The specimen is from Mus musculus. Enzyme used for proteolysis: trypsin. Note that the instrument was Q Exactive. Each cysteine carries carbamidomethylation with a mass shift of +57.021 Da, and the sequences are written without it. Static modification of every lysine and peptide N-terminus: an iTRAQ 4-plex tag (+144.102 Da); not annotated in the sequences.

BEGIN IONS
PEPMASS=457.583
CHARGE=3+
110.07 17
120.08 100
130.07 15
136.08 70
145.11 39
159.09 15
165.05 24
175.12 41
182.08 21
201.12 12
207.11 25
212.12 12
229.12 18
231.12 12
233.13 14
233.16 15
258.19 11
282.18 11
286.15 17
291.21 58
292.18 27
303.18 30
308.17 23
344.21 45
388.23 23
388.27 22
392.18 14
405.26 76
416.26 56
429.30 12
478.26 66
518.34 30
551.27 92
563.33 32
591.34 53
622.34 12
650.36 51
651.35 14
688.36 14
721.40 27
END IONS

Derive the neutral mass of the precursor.
The calculation (m/z − 1.00728) × 3 returns 1369.727 Da.

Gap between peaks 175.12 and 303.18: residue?
Peak-to-peak difference 128.06; matches glutamine (Q), residue mass 128.06.

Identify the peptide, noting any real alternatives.
YWGVASFLQR
Estimated confidence: 99%

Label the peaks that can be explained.
F immonium 120.08; Y immonium 136.08; tag ion 145.11; W immonium 159.09; y1 175.12; y2-17 286.15; y2 303.18; b1 308.17; y3 416.26; b3 551.27; y4 563.33; y5 650.36; y6 721.40

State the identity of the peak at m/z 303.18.
mz=303.18; ion=y2; description=the last 2 residues (QR), charge 1+

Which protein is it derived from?
Retinol-binding protein 4 (Rbp4, Q00724), residues 108 to 117.